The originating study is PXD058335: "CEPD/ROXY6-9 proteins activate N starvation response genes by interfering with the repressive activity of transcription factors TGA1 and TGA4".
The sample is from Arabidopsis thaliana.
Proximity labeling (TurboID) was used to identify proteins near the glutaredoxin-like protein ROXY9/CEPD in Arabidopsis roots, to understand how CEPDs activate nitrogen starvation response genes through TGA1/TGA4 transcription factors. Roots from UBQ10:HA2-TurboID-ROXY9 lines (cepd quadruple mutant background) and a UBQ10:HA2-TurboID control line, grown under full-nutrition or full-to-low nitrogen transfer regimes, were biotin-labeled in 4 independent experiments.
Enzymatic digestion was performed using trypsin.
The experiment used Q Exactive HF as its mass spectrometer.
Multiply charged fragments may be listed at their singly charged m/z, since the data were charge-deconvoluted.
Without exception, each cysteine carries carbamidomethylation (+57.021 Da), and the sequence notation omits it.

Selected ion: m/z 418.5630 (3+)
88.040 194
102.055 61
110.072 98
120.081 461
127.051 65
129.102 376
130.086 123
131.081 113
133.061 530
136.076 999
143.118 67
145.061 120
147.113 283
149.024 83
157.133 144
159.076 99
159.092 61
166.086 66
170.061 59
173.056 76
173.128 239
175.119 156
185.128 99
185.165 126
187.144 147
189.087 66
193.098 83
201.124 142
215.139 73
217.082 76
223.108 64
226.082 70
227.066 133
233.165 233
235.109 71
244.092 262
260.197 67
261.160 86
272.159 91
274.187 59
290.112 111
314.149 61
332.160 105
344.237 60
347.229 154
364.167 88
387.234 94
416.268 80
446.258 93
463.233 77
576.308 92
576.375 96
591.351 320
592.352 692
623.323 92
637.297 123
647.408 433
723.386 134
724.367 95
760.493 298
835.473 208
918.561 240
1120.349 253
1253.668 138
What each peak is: {"y1": 147.113, "y5": 576.375, "y6": 647.408, "y7": 760.493, "y8(2+)": 416.268, "y9": 918.561, "b2": 173.056, "y1-H2O": 129.102, "y1-NH3": 130.086, "a1": 88.040, "a2": 145.061, "p": 1253.668, "internal SAI": 272.159, "imm. Y": 136.076}
ID: DGYSAIASTLKK
Estimated probability: 99%
Modifications: none; Explained intensity: 34%; Cleavages seen: 7 of 11; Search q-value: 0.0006; Observed mass: 1252.667 Da